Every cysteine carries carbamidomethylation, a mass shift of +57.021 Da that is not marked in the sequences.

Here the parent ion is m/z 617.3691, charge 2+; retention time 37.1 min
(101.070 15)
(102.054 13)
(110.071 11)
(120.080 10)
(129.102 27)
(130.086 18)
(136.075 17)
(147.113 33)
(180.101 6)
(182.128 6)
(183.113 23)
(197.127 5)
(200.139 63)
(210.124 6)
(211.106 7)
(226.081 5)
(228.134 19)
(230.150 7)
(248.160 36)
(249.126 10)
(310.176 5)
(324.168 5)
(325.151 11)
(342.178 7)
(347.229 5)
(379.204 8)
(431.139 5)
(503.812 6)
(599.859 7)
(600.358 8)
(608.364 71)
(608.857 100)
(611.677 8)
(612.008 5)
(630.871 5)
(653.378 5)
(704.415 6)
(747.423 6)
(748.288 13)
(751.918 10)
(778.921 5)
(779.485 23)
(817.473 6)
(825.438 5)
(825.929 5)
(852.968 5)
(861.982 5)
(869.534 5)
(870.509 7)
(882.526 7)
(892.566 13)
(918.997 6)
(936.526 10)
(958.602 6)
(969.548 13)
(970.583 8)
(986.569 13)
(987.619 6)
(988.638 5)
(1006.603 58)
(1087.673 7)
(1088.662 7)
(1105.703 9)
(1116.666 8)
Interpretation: QVNIYRLVTK
Match probability: 99%
Mods: none
Error: -0.4 ppm
Intensity explained: 67%
Cleavages seen: 6 of 9
Neutral mass: 1232.724 Da
Fragment annotation: {"147.113": "y1", "248.160": "y2", "347.229": "y3", "779.485": "y6", "892.566": "y7", "1006.603": "y8", "503.812": "y8++", "228.134": "b2", "342.178": "b3", "986.569": "b8", "129.102": "y1-H2O", "130.086": "y1-NH3", "230.150": "y2-H2O", "1087.673": "y9-H2O", "210.124": "b2-H2O", "211.106": "b2-NH3", "324.168": "b3-H2O", "325.151": "b3-NH3", "379.204": "b6-NH3++", "969.548": "b8-NH3", "101.070": "a1", "200.139": "a2", "608.364": "p-H2O++", "608.857": "p-NH3++", "136.075": "immonium Y"}

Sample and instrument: The specimen is from Homo sapiens. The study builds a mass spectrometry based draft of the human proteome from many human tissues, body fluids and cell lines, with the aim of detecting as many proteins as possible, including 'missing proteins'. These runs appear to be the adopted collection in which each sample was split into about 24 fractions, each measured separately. The proteins were cleaved with trypsin. The technique used to fragment the peptides was HCD.